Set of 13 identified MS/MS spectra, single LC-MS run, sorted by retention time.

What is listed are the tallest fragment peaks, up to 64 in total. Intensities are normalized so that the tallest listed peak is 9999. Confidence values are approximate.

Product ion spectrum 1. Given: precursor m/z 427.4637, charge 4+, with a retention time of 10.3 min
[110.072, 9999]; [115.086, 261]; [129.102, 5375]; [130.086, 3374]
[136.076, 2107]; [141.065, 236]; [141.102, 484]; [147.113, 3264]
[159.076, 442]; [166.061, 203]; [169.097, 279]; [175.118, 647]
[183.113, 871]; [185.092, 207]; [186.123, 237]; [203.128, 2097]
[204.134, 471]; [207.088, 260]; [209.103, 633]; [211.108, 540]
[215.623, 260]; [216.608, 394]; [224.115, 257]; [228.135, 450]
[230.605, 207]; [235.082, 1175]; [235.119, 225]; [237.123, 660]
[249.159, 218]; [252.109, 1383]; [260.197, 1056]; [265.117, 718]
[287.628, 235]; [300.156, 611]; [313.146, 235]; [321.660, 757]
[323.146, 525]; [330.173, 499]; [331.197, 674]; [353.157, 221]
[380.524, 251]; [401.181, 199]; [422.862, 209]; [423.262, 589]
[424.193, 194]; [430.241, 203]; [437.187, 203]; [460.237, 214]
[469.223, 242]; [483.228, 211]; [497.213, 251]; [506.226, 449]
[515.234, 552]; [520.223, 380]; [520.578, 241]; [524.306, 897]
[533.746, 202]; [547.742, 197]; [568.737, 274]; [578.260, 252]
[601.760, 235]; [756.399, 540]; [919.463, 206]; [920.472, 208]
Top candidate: INHANHTGSNHTYLK
Estimated confidence: strong
Labelled peaks:
imm. H: 110.072
y1-H2O: 129.102
y1-NH3: 130.086
imm. Y: 136.076
int TG-H2O: 141.065
y1: 147.113
int TG: 159.076
int HA: 209.103
b2-NH3: 211.108
int NH-CO: 224.115
b2: 228.135
int TY-CO: 237.123
int NH: 252.109
y2: 260.197
int TY: 265.117
int NHA: 323.146
int NHT: 353.157
y3: 423.262
int ANHT: 424.193
int NHAN: 437.187
y8(2+): 460.237
b10-NH3(2+): 515.234
y4: 524.306
y8: 919.463
y8+i: 920.472

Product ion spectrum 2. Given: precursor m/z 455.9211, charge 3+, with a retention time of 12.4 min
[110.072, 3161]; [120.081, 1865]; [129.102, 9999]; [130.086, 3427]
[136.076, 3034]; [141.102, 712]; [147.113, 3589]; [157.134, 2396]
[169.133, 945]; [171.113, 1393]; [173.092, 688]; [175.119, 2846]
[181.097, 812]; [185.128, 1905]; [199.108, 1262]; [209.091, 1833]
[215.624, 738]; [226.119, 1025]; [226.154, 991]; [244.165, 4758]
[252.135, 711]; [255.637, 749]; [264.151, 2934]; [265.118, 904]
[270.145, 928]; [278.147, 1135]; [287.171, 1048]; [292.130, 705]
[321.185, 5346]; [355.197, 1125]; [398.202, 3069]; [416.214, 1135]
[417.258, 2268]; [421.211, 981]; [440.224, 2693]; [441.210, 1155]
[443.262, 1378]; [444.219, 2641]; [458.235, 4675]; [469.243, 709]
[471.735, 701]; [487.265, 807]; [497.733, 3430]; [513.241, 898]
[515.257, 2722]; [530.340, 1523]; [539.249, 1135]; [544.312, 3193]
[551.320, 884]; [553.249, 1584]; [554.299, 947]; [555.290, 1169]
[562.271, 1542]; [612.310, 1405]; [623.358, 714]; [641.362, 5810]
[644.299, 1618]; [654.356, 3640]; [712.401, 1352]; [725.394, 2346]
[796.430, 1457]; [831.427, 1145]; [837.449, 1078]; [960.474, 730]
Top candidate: KQNSPVAPTAQPK
Estimated confidence: very strong
Labelled peaks:
b2-H2O(2+): 120.081
y1-H2O: 129.102
y1-NH3: 130.086
y1: 147.113
y2-H2O: 226.154
y2: 244.165
int APT-H2O: 252.135
int APT: 270.145
b5(2+): 278.147
y6(2+): 321.185
y3-NH3: 355.197
int NSPV: 398.202
b4-H2O: 440.224
b4-NH3: 441.210
y4: 443.262
b4: 458.235
y5: 544.312
b5: 555.290
y6: 641.362
b6: 654.356
y7: 712.401
b7: 725.394

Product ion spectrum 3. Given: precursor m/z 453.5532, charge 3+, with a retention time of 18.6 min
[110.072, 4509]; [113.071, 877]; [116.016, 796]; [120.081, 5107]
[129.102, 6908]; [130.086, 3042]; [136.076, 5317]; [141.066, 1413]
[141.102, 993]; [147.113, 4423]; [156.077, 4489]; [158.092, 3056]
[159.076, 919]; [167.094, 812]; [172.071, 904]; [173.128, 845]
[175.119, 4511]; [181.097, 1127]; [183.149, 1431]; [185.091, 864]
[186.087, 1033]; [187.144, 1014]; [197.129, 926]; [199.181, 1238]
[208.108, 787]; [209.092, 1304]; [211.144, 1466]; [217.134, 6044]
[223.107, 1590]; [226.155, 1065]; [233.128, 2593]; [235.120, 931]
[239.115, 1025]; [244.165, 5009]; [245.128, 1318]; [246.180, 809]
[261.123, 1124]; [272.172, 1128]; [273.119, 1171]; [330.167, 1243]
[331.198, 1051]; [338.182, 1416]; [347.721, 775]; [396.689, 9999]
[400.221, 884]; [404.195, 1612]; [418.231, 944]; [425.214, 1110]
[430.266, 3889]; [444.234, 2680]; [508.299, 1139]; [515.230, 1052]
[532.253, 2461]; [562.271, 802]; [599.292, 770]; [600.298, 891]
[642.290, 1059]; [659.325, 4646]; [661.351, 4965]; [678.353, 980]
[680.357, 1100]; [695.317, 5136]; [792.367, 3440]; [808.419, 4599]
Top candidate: NAETGNLPHSYR
Estimated confidence: very strong
Labelled peaks:
imm. H: 110.072
imm. Y: 136.076
a2: 158.092
y1: 175.119
b2: 186.087
int TGN: 273.119
y5(2+): 330.167
y2: 338.182
y3: 425.214
y4: 562.271
y5: 659.325

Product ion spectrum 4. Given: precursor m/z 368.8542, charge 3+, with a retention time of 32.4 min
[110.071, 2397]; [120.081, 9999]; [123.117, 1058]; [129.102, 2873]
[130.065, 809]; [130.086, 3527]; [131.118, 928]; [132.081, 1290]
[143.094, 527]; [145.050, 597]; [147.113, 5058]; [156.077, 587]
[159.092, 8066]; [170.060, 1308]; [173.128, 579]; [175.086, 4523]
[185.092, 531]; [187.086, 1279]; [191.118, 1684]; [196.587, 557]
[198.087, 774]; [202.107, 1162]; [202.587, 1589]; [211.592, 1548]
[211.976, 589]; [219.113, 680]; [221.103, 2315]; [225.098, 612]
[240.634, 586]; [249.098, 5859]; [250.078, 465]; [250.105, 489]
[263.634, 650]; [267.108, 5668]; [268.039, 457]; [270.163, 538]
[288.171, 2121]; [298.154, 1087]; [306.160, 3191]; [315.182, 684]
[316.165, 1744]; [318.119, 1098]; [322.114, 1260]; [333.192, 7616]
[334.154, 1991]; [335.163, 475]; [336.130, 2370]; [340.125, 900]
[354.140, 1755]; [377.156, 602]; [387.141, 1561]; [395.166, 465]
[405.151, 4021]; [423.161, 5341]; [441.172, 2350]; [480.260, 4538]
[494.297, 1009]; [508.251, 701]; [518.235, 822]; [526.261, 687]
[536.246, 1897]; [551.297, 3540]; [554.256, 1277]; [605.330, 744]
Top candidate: EHSSLAFWK
Estimated confidence: very strong
Labelled peaks:
imm. H: 110.071
imm. F: 120.081
y1-H2O: 129.102
y1-NH3: 130.086
y1: 147.113
imm. W: 159.092
int AF-CO: 191.118
int AF: 219.113
int HS: 225.098
y3(2+): 240.634
b2-H2O: 249.098
b2: 267.108
int FW-CO: 306.160
y2-H2O: 315.182
y2-NH3: 316.165
y2: 333.192
int FW: 334.154
b3-H2O: 336.130
b3: 354.140
b4-H2O: 423.161
b4: 441.172
y3: 480.260
a5: 526.261
b5-H2O: 536.246
y4: 551.297
b5: 554.256

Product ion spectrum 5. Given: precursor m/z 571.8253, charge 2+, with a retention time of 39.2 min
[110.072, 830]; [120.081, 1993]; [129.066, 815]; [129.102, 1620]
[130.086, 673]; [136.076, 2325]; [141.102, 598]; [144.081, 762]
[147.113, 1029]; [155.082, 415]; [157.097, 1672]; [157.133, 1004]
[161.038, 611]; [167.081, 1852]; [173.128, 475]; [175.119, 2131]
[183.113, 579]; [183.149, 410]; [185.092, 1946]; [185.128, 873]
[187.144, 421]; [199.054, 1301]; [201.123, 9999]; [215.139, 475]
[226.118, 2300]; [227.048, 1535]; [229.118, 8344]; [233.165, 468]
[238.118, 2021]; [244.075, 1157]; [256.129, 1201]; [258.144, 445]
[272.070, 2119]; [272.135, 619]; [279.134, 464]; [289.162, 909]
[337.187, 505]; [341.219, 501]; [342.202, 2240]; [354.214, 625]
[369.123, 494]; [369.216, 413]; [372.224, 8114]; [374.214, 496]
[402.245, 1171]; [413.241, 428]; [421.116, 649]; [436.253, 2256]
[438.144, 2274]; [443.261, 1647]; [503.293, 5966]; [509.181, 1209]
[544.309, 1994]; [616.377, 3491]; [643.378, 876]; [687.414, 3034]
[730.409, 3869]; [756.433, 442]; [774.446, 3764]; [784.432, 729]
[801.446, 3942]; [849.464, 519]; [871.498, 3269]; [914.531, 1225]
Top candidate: DLLASVTAPQK
Estimated confidence: very strong
Labelled peaks:
y1-H2O: 129.102
y1-NH3: 130.086
y1: 147.113
int LA-CO: 157.133
int LA: 185.128
a2: 201.123
int PQ: 226.118
b2: 229.118
y2-NH3: 258.144
b3: 342.202
y3-H2O: 354.214
y3: 372.224
b4: 413.241
y4: 443.261
y5: 544.309
y6: 643.378
y7: 730.409
y8: 801.446
y9: 914.531

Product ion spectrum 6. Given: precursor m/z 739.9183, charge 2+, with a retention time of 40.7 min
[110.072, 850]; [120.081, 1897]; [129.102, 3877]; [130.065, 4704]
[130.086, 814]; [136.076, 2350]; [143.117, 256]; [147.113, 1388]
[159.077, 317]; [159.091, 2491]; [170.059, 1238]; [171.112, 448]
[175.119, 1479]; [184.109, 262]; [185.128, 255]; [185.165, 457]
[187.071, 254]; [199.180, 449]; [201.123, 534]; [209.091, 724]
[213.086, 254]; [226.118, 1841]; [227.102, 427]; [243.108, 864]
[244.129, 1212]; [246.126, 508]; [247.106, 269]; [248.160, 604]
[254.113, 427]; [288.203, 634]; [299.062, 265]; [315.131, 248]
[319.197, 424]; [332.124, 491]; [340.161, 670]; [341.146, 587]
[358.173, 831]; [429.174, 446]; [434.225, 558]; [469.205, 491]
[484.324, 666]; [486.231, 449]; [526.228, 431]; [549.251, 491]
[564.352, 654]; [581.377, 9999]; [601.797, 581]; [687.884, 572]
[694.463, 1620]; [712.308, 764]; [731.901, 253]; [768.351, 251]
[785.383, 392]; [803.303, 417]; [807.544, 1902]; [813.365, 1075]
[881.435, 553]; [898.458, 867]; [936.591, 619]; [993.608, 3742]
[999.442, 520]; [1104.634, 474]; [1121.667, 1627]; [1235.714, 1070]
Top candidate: DKNQGELIPPVLR
Estimated confidence: very strong
Labelled peaks:
int GE-CO: 159.077
y1: 175.119
int GE: 187.071
b2-H2O: 226.118
b2-NH3: 227.102
int NQ: 243.108
b2: 244.129
y2: 288.203
int QGE: 315.131
b3-H2O: 340.161
b3-NH3: 341.146
b3: 358.173
int NQGE: 429.174
b4-NH3: 469.205
y4: 484.324
b4: 486.231
b5-NH3: 526.228
y5-NH3: 564.352
y5: 581.377
y6: 694.463
b7-NH3: 768.351
b7: 785.383
y7: 807.544
b8-NH3: 881.435
b8: 898.458
y8: 936.591
y9: 993.608
y10-NH3: 1104.634
y10: 1121.667
y11: 1235.714

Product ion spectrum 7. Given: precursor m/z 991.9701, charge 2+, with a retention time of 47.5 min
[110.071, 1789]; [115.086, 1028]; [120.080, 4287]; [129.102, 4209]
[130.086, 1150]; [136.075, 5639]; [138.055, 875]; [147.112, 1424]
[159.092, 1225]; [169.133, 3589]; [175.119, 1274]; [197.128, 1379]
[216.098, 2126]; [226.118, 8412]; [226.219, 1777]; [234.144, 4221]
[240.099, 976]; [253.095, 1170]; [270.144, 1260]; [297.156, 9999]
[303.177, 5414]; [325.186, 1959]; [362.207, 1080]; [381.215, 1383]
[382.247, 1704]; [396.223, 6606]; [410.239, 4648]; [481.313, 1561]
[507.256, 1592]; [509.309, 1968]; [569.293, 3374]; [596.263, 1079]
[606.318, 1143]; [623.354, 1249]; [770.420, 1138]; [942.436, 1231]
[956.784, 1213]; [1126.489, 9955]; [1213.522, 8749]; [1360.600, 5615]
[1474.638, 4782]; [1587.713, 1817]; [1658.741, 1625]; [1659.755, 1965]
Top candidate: VPQALNFSPEESDSTFSK
Estimated confidence: very strong
Labelled peaks:
imm. F: 120.080
y1-H2O: 129.102
y1-NH3: 130.086
y1: 147.112
a2: 169.133
b2: 197.128
int PQ: 226.118
y2: 234.144
int PQA: 297.156
b3: 325.186
y3: 381.215
b4: 396.223
int PQAL: 410.239
a5: 481.313
b5: 509.309
y5: 569.293
b6-NH3: 606.318
b6: 623.354
b7: 770.420
y17(2+): 942.436
y10: 1126.489
y11: 1213.522
y12: 1360.600
y13: 1474.638
y14: 1587.713
y15: 1658.741
y15+i: 1659.755

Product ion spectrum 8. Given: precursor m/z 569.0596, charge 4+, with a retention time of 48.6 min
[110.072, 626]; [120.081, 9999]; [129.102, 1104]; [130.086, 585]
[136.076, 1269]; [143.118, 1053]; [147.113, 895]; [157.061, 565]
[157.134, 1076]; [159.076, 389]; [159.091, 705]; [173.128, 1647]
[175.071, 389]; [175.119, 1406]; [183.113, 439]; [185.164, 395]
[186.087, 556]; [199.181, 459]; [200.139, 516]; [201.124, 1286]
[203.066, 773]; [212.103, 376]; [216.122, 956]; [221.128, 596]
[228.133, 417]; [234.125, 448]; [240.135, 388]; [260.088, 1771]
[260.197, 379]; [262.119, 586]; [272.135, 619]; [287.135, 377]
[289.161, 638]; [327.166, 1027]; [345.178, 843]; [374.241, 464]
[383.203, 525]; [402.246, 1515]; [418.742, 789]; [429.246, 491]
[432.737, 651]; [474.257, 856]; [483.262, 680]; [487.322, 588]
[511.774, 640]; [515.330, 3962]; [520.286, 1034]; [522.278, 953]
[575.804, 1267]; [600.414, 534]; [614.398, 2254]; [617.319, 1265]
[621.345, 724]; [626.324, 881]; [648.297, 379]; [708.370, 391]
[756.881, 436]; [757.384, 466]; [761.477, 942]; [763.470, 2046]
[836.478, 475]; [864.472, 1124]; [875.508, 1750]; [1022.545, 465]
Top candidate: IRDHVSGVTGQTFNFVLINR
Estimated confidence: very strong
Labelled peaks:
imm. H: 110.072
imm. F: 120.081
int TG: 159.076
int VT-CO: 173.128
y1: 175.119
int VT-H2O: 183.113
int GQ: 186.087
int IN-CO: 200.139
int VT: 201.124
int IN: 228.133
int FN-CO: 234.125
int FN: 262.119
y2-NH3: 272.135
int TGQ: 287.135
y2: 289.161
int SGVT: 345.178
b7(2+): 383.203
y3: 402.246
b8(2+): 432.737
b9-H2O(2+): 474.257
b9(2+): 483.262
b10(2+): 511.774
y4: 515.330
b4: 522.278
b11(2+): 575.804
y5: 614.398
b12-H2O(2+): 617.319
b5: 621.345
b12(2+): 626.324
b14(2+): 756.881
b14(2+)+i: 757.384
a8: 836.478
b8: 864.472
y7: 875.508
b10: 1022.545

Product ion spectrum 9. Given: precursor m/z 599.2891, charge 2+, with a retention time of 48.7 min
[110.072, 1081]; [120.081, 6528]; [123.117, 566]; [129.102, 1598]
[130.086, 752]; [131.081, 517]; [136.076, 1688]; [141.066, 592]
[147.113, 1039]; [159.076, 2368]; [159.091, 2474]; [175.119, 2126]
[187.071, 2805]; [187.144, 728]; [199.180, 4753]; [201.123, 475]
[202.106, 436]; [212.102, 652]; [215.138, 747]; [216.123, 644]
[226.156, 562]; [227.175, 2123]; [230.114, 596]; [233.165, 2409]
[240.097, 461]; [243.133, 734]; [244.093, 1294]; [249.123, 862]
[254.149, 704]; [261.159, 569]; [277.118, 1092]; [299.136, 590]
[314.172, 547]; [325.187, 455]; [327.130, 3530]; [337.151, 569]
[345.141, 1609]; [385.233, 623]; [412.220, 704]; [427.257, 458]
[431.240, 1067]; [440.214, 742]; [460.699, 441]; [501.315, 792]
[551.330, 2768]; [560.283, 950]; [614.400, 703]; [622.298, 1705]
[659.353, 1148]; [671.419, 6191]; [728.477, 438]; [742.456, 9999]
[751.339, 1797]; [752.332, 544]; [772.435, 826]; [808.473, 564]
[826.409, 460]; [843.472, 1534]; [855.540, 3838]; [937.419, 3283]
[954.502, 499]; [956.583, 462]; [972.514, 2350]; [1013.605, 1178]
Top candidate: FLWEC(+57.02)VTSR
Estimated confidence: very strong
Labelled peaks:
imm. F: 120.081
imm. W: 159.091
y1: 175.119
a2: 233.165
b2: 261.159
y7-NH3(2+): 460.699
y5: 622.298
y6: 751.339
y7: 937.419

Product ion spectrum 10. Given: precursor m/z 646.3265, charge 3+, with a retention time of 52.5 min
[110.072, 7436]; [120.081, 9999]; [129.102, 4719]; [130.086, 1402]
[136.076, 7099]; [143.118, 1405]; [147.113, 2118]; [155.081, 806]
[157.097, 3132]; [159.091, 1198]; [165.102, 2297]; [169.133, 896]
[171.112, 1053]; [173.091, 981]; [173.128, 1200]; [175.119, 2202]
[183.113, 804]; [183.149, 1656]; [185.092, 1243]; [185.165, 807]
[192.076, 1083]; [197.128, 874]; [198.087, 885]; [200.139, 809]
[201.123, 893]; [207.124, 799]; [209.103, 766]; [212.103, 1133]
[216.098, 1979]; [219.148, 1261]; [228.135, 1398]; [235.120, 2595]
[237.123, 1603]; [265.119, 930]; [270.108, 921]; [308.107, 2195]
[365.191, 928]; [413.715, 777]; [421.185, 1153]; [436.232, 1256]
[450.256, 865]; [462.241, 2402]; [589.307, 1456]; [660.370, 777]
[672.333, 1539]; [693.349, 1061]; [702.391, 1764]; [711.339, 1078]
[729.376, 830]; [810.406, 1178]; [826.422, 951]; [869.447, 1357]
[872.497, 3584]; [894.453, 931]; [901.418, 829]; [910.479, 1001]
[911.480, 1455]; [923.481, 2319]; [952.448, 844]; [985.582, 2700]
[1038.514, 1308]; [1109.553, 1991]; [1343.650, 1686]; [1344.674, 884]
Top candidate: HSFLESEALPPWSPPSR
Estimated confidence: strong
Labelled peaks:
imm. H: 110.072
imm. F: 120.081
imm. W: 159.091
y1: 175.119
y6(2+): 365.191
y7(2+): 413.715
y8(2+): 462.241
y6: 729.376
y7: 826.422
b8: 901.418
y8: 923.481

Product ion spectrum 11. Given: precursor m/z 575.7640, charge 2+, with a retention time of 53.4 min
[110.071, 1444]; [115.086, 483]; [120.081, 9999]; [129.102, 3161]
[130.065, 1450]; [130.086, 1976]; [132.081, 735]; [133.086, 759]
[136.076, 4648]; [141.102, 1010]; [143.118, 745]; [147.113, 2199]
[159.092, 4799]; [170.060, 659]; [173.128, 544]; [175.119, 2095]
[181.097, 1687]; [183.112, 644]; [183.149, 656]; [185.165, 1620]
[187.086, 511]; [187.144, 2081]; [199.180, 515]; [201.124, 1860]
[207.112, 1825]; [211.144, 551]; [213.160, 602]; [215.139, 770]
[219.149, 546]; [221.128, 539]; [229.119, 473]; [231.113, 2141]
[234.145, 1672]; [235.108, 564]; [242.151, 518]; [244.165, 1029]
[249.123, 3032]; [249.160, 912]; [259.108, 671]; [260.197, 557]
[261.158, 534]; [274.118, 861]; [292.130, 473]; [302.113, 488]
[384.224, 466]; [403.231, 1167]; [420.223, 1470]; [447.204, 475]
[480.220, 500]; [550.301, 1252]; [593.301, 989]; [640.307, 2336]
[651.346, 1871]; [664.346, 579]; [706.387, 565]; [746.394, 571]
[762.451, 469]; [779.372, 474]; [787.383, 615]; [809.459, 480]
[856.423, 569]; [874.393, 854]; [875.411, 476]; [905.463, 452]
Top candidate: EFSFGYWSK
Estimated confidence: very strong
Labelled peaks:
imm. F: 120.081
y1-H2O: 129.102
y1-NH3: 130.086
imm. Y: 136.076
y1: 147.113
imm. W: 159.092
int FS-CO: 207.112
y2: 234.145
int FS: 235.108
a2: 249.123
b2-H2O: 259.108
int WS: 274.118
int SFG: 292.130
y3: 420.223
y5: 640.307
y6: 787.383

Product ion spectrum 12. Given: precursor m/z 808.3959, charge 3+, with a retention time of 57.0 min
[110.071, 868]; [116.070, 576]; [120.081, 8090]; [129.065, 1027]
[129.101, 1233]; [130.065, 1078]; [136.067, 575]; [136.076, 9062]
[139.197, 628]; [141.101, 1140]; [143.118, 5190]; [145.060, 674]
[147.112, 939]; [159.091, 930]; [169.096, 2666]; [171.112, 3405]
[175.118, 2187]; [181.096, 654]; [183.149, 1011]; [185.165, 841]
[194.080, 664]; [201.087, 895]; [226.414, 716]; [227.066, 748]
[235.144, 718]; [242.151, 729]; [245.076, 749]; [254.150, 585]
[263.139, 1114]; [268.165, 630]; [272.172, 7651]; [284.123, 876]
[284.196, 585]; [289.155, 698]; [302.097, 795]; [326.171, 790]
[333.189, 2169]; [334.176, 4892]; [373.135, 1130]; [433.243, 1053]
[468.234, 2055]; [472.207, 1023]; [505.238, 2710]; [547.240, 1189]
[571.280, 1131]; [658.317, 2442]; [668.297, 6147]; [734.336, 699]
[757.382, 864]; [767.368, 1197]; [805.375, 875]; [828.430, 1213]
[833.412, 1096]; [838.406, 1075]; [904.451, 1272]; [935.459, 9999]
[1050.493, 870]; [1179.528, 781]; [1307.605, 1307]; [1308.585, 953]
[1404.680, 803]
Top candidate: AVYVVDDAAVLGAEDPAVYGDSAR
Estimated confidence: very strong
Labelled peaks:
int GA: 129.065
imm. Y: 136.076
int PA-CO: 141.101
a2: 143.118
int PA: 169.096
b2: 171.112
y1: 175.118
int AE: 201.087
int ED-H2O: 227.066
int VY-CO: 235.144
int AAV: 242.151
int ED: 245.076
int VY: 263.139
int PAV: 268.165
int DPA: 284.123
int AVL: 284.196
int DDA: 302.097
y3: 333.189
b3: 334.176
int DDAA: 373.135
b4: 433.243
y9(2+): 468.234
y5: 505.238
y6: 668.297
y7: 767.368
b8: 833.412
y8: 838.406
b9: 904.451
y9: 935.459
y10: 1050.493
y11: 1179.528
y13: 1307.605

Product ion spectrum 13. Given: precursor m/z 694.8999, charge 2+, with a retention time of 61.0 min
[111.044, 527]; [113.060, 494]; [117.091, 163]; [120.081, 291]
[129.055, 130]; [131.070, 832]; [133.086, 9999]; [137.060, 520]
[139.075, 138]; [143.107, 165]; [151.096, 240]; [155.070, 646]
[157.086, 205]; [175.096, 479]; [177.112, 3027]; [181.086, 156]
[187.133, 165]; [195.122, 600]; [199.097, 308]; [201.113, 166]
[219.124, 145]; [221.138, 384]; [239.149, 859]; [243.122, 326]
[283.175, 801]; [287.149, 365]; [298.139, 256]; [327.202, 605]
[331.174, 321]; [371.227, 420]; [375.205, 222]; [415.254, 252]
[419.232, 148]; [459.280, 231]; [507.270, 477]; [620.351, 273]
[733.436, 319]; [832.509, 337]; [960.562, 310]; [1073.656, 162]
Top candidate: VSELQVLLGFAGR
Estimated confidence: strong
Labelled peaks:
imm. F: 120.081
b3-H2O: 298.139
y5: 507.270
y6: 620.351
y7: 733.436
y8: 832.509
y9: 960.562
y10: 1073.656

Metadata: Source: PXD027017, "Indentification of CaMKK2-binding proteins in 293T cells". Taxon: Homo sapiens. Recorded for this sample: strain: HEK293T; material: cells; genotype: Flag empty vector; treatment: pull-down control (Flag empty vector); extract: anti-Flag immunoprecipitate. Digestion was done with trypsin. Acquired on Q Exactive with HCD.